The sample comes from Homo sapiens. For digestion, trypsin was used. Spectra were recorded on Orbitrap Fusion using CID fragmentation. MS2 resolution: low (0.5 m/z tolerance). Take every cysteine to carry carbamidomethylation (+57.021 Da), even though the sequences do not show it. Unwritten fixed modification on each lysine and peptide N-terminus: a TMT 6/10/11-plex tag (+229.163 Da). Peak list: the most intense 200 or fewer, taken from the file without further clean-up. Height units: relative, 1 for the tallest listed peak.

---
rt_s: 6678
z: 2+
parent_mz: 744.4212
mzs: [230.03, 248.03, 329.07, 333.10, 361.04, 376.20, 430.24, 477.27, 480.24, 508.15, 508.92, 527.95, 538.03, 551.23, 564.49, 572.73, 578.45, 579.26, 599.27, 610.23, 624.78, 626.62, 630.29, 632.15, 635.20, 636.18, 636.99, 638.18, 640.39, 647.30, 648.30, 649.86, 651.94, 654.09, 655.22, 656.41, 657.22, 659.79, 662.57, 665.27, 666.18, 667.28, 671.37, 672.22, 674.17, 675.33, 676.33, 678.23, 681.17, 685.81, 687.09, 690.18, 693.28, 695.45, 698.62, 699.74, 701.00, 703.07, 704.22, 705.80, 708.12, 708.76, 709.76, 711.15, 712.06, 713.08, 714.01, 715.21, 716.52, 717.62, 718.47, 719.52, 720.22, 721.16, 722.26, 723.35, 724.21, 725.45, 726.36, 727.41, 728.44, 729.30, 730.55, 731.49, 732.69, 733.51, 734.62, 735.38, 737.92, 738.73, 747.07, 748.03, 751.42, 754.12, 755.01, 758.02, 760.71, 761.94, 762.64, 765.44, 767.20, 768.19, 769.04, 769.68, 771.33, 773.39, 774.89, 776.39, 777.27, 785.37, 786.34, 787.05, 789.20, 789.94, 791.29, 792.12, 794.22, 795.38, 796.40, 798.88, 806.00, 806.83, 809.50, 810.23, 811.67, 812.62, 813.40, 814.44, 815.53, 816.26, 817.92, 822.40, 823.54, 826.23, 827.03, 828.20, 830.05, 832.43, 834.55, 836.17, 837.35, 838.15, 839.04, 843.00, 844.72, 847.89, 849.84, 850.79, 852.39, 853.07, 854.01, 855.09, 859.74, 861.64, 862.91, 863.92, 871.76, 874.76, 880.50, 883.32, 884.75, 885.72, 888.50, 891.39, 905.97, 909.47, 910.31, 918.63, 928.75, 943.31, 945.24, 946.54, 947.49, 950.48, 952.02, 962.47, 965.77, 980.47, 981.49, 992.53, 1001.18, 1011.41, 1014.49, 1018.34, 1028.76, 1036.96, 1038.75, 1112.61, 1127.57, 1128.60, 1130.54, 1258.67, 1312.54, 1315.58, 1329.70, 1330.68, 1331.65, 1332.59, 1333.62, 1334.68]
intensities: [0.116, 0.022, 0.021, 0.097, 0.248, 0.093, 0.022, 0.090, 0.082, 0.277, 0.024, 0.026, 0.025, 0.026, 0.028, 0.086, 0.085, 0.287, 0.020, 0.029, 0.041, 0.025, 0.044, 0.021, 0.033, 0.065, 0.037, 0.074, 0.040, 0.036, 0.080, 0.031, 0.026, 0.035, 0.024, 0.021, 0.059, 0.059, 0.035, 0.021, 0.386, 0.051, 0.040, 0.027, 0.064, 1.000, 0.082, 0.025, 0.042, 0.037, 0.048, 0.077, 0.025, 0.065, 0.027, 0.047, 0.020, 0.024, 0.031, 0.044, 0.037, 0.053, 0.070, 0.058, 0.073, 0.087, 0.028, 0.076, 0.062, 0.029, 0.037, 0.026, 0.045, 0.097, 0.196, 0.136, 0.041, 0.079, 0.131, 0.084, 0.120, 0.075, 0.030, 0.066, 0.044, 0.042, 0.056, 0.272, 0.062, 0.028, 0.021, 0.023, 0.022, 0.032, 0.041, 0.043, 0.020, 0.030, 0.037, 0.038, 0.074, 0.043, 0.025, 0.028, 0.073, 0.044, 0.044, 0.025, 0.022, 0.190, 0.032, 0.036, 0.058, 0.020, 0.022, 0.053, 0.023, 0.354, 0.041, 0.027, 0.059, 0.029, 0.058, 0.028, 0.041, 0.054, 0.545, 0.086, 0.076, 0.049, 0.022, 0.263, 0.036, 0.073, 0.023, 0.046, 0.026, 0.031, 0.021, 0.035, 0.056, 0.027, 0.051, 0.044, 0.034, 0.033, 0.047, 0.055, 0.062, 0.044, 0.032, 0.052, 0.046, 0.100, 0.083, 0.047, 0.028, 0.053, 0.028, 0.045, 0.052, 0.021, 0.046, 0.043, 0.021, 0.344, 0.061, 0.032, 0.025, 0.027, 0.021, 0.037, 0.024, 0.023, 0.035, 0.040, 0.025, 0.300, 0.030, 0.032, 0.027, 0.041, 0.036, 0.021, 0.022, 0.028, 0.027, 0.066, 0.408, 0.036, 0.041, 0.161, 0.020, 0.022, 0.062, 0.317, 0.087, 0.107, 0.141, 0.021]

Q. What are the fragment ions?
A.
* 376.20 = y1
* 822.40 = y4
* 909.47 = y5
* 980.47 = y6
* 1127.57 = y7
* 361.04 = b1
* 508.15 = b2
* 579.26 = b3
* 666.18 = b4
* 852.39 = b5
* 891.39 = y5-H2O
* 962.47 = y6-H2O
* 648.30 = b4-H2O
* 333.10 = a1
* 480.24 = a2
* 551.23 = a3
* 735.38 = p-H2O 2+
* 667.28 = b4 M+1
* 823.54 = y4 M+1
* 910.31 = y5 M+1
* 981.49 = y6 M+1
* 1128.60 = y7 M+1

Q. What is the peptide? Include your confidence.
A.
#1 MFASWLFK (90%)

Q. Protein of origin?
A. Ral GTPase-activating protein subunit alpha-2 (RALGAPA2, Q2PPJ7), residues 993 to 1000.

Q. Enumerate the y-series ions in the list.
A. y1, y4, y5, y6 and y7.

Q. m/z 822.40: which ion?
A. At m/z 822.40: y4, corresponding to the last 4 residues (WLFK), charge 1+.